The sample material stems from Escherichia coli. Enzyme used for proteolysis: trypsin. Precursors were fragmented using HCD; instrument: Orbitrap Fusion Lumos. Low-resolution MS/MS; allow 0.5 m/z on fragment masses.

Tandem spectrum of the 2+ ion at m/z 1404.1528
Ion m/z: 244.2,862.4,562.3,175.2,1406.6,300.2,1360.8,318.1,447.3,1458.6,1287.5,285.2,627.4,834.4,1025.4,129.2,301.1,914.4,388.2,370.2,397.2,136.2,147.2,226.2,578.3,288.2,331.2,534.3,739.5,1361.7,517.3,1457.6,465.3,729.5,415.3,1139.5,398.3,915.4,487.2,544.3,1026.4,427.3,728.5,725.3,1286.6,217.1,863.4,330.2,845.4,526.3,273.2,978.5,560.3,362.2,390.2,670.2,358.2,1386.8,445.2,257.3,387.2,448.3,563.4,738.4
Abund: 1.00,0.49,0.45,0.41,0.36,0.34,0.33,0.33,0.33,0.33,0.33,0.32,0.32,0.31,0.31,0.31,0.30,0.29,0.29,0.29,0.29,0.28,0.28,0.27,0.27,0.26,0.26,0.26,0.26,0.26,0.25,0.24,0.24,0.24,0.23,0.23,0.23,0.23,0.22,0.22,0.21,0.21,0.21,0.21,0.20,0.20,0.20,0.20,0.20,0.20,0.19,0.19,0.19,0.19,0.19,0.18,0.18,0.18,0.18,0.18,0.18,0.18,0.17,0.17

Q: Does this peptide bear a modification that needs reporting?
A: Yes, the peptide bears oxidation on M20.

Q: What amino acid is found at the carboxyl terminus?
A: That is lysine (K).

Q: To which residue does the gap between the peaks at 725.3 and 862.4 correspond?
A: With a residue mass of 137.1, histidine (H) matches the gap of 137.1.

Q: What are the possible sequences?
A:
#1 TDTFLFHYNFPPYSVGETGM[+15.9949]VGSPK, 0.99

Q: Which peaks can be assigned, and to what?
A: 129.2 -> y1-H2O, 136.2 -> immonium Y, 147.2 -> y1, 217.1 -> b2, 226.2 -> y2-H2O, 244.2 -> y2, 300.2 -> b3-H2O, 318.1 -> b3, 331.2 -> y3, 370.2 -> y4-H2O, 388.2 -> y4, 447.3 -> b4-H2O, 465.3 -> b4, 487.2 -> y5, 560.3 -> b5-H2O, 578.3 -> b5, 725.3 -> b6, 834.4 -> a7, 845.4 -> b7-NH3, 862.4 -> b7, 863.4 -> b7 13C, 978.5 -> y10, 1025.4 -> b8, 1026.4 -> b8 13C, 1139.5 -> b9, 1286.6 -> b10

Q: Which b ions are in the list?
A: b2, b3, b4, b5, b6, b7, b8, b9 and b10.

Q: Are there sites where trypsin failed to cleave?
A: Zero missed sites.